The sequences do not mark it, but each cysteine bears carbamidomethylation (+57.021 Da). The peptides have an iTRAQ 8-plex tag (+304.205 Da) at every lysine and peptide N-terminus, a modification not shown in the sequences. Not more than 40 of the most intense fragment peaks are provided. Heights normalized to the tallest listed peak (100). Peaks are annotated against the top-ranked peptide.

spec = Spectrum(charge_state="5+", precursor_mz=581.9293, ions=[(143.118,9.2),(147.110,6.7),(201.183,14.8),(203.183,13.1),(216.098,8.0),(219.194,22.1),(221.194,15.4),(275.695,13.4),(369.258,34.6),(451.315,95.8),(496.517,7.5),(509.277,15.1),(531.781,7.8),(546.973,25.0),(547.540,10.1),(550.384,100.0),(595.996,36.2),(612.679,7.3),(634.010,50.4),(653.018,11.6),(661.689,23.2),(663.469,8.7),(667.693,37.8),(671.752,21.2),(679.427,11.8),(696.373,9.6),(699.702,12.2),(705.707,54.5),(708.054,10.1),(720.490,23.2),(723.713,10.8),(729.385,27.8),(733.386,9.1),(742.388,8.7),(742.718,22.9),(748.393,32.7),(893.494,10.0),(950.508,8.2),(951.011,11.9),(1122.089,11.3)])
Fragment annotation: y1 451.315 | y2 550.384 | y2^2 275.695 | y3 663.469 | y4 720.490 | y17^3 723.713 | b1^2 369.258 | b8^3 509.277 | b9^3 546.973 | b10^2 893.494 | b10^3 595.996 | b11^2 950.508 | b11^3 634.010 | b12^3 667.693 | b13^3 705.707 | b14^3 729.385 | b15^2 1122.089 | b15^3 748.393 | internal NT 216.098 | b11^2 isotope 951.011
Possible peptides:
* KPGM(+15.99)TRDDLFNTNAGIVK [0.85]
* KP(+15.99)GMTRDDLFNTNAGIVK [0.10]
Too few site-determining ions to place the modification firmly.
Mods: oxidation on M4
Formula: C106[13C]21H213N34[15N]3O37S
Measured neutral mass: 2904.610 Da
Residues whose order the peaks leave open: P2-D8

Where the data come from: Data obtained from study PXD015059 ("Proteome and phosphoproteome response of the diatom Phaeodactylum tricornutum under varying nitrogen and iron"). The sample originates from Phaeodactylum tricornutum. The sample: material: cells; fraction: fraction 2. Instrument used: LTQ Orbitrap Velos.